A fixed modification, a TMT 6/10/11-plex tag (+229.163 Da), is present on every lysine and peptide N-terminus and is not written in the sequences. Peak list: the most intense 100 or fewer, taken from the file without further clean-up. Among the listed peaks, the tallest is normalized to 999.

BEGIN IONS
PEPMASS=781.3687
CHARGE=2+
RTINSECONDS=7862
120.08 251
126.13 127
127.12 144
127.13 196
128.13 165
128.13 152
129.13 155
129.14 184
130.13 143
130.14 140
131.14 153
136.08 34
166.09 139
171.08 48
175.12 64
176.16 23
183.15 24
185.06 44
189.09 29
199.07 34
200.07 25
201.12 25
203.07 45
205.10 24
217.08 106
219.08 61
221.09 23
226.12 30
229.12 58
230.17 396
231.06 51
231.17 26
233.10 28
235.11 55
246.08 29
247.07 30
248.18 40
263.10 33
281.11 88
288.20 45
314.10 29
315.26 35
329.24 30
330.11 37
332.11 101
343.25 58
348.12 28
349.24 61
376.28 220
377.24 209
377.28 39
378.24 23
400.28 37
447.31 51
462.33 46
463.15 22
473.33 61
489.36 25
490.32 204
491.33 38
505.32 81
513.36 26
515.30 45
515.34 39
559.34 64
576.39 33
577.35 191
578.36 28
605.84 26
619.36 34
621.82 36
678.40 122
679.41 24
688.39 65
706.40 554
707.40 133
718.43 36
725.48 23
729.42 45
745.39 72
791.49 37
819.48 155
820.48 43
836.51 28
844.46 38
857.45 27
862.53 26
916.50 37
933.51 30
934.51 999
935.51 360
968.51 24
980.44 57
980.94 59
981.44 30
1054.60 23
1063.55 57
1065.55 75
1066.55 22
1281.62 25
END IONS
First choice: FLSELDMTDDF [99%]
Monoisotopic mass: 1560.7221 Da
Matched intensity: 78%
Cleavages seen: 9 of 10
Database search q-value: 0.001
Observed mass: 1560.723 Da
Residues the ladder does not order: T8-D9
Interpreted peaks: y1 +F at 166.09; y2 +D at 281.11; b1 +F at 377.24; b2 +L at 490.32; b3 +S at 577.35; b4 +E at 706.40; b5 +L at 819.48; b6 +D at 934.51; b7 +M at 1065.55; b9 +TD at 1281.62; y2-H2O at 263.10; b3-H2O at 559.34; b4-H2O at 688.39; b6-H2O at 916.50; a1 at 349.24; a2 at 462.33; a4 at 678.40; a5 at 791.49; int SE-CO at 189.09; int SE-H2O at 199.07; int LS at 201.12; int DD-CO at 203.07; int MT-CO at 205.10; int SE at 217.08; int DM-CO at 219.08; int LD at 229.12; int DD at 231.06; int MT at 233.10; int DM at 247.07; int TDD-H2O at 314.10; int DMT-H2O at 330.11; int TDD at 332.11; int DMT at 348.12; int DMTD at 463.15; immonium F at 120.08; whole tag at 230.17; reporter at 126.13; reporter at 127.12; reporter at 127.13; reporter at 128.13; reporter at 128.13; reporter at 129.13; reporter at 129.14; reporter at 130.13; reporter at 130.14; reporter at 131.14; whole tag iso1 at 231.17; b1 iso1 at 378.24; b2 iso1 at 491.33; b3 iso1 at 578.36; a4 iso1 at 679.41; b4 iso1 at 707.40; b5 iso1 at 820.48; b6 iso1 at 935.51; b7 iso1 at 1066.55

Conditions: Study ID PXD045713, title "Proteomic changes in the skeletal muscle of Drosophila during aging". Sample origin: Drosophila melanogaster. Experimental condition: run type: fraction series; strain: w1118; material: thorax (skeletal muscle), male; mixed conditions: age 1 week and 8 weeks; fraction: 15. Protease used: trypsin. Spectra were recorded on Orbitrap Fusion using HCD fragmentation.